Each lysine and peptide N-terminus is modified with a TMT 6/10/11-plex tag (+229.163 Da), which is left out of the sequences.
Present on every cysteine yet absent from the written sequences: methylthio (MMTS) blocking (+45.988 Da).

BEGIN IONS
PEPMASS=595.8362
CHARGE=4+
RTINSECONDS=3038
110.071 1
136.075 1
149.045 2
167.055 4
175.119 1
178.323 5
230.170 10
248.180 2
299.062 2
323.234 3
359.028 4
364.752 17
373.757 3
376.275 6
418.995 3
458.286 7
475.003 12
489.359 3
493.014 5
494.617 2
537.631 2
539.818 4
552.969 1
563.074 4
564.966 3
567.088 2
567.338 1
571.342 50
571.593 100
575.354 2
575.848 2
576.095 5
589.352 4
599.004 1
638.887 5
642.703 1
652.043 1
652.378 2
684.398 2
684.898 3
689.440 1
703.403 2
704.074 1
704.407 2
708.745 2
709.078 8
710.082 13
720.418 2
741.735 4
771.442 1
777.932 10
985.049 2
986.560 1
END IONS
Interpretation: VNKDYVVYDT[+79.9663]RLK
Estimated confidence: 98%
Modified residues: phosphorylation on T10
Elemental formula: C97[13C]12H178N22[15N]3O31P
Precursor mass error: -0.6 ppm
Explained intensity: 66%
Backbone bonds with an ion: 9 of 12
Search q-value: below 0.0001
Taxon: Mus musculus
Annotated peaks: y1 376.275, y2 489.359, y3 2+ 323.234, b4 2+ 458.286, b5 2+ 539.818, b6 2+ 589.352, b7 2+ 638.887, b8 2+ 720.418, b9 2+ 777.932, y4-H3PO4 2+ 364.752, y9-H3PO4 2+ 684.398, precursor-H3PO4 4+ 571.342, imm. Y 136.075, tag ion 230.170, precursor-H3PO4 4+ isotope 571.593

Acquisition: The analysed material came from Mus musculus. Sample conditions: strain: C57BL/6J; material: quadriceps muscle; extract: TiO2 phosphopeptide enrichment (acetyl-lysine flow-through); sex: female; mixed groups: young, aged, aged + Corylin, pooled reference. The peptides result from digestion with trypsin. Spectra from Orbitrap Fusion Lumos.